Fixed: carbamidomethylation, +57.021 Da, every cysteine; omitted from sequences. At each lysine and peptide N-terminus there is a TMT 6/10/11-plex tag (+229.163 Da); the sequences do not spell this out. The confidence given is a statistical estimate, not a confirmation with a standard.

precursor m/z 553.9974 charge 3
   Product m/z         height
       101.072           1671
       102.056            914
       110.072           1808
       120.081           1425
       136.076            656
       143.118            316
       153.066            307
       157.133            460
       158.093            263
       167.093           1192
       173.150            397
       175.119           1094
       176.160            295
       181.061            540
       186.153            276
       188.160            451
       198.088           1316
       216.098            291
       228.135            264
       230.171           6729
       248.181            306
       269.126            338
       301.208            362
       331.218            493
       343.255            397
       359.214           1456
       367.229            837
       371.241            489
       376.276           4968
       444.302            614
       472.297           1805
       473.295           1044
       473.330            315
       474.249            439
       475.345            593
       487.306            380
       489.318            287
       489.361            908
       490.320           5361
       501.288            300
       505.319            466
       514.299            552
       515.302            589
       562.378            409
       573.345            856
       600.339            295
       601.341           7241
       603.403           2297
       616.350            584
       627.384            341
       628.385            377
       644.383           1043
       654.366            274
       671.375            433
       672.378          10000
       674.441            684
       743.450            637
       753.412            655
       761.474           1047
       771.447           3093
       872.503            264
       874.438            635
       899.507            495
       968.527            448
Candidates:
1. ELEAVQSAINK	99%
Monoisotopic mass: 1658.9609 Da; Error: +5.7 ppm; Matched intensity: 73%; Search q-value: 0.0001; Precursor neutral mass: 1658.970 Da
Ions assigned:
y1	376.276
y2	490.320
y3	603.403
y4	674.441
y5	761.474
b1	359.214
b2	472.297
b3	601.341
b4	672.378
b5	771.447
b6	899.507
y2-NH3	473.295
y6-NH3	872.503
b4-H2O	654.366
b7-H2O	968.527
a1	331.218
a2	444.302
a3	573.345
a4	644.383
a5	743.450
internal QS-H2O	198.088
internal QS	216.098
internal VQ	228.135
imm. Q	101.072
imm. E	102.056
cleaved tag	230.171

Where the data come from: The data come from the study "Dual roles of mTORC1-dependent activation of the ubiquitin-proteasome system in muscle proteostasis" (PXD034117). In terms of species, the sample is from Mus musculus. Sample details: material: skeletal muscle. Digested with trypsin. The measurements were made on Q Exactive HF.